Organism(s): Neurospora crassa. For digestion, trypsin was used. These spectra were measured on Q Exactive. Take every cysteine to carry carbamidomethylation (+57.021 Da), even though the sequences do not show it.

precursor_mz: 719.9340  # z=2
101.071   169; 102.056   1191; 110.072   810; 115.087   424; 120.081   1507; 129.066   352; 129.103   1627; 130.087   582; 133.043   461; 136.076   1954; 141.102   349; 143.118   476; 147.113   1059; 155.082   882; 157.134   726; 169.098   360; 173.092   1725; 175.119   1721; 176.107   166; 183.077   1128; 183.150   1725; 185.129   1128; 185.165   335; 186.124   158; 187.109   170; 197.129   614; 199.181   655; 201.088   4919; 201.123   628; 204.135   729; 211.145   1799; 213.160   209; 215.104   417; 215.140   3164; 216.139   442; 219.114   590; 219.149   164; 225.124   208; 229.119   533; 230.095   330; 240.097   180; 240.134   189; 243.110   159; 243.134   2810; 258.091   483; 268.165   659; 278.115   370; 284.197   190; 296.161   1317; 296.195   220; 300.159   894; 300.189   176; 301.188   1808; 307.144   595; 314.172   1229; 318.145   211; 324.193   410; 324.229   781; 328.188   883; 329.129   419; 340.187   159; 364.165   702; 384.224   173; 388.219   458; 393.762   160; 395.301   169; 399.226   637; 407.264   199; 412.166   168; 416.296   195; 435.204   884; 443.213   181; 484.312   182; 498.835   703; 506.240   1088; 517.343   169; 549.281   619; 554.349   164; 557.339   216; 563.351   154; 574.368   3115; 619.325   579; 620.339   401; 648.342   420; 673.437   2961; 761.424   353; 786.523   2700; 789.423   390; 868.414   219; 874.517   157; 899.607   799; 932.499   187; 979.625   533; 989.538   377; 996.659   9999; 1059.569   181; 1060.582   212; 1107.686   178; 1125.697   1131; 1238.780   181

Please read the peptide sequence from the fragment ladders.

A neutral mass of 1437.853 Da follows from the precursor at m/z 719.9340 with charge 2+.

Take water plus a proton (19.018) as the start and read the y series from the C-terminus:
y1 175.119: +156.101 = R
y3 416.296: +241.177 = perhaps K + L/I (order unknown)
y4 517.343: +101.047 = T
y5 574.368: +57.025 = G
y6 673.437: +99.069 = V
y7 786.523: +113.086 = L/I
y8 899.607: +113.084 = L/I
y9 996.659: +97.052 = P
y10 1125.697: +129.038 = E
y11 1238.780: +113.083 = L/I
Delta mass, final y ion to intact peptide (MH+): 200.08 = perhaps A + E (order unknown)

Reading from the N-terminal end, the b series starts at a proton (1.007):
b2 201.088: +200.081 = perhaps A + E (order unknown)
b3 314.172: +113.084 = L/I
b4 443.213: +129.041 = E

From these steps alone: [200.081]LEPLLVGT[241.177]R. Read L as L or I.

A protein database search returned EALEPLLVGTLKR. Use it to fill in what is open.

200.081 Da is EA, whose residues add up to 200.080.
241.177 Da is LK, whose residues add up to 241.179.
The peptide's calculated mass is 1437.856 Da.

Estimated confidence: near certain, 99%
Ion assignments: {"175.12": "y1", "416.30": "y3", "517.34": "y4", "574.37": "y5", "673.44": "y6", "786.52": "y7", "393.76": "y7²⁺", "899.61": "y8", "996.66": "y9", "498.84": "y9²⁺", "1125.70": "y10", "563.35": "y10²⁺", "1238.78": "y11", "201.09": "b2", "314.17": "b3", "443.21": "b4", "557.34": "y5-NH3", "979.63": "y9-NH3", "1107.69": "y10-H2O", "554.35": "y10-H2O²⁺", "183.08": "b2-H2O", "296.16": "b3-H2O", "102.06": "a1", "173.09": "a2", "157.13": "internal AL-CO", "183.15": "internal PL-CO", "185.13": "internal AL", "185.17": "internal LV-CO", "197.13": "internal TL-H2O", "211.15": "internal PL", "213.16": "internal LV", "215.14": "internal TL", "225.12": "internal LE-H2O", "243.13": "internal LE", "324.23": "internal PLL", "340.19": "internal LEP"}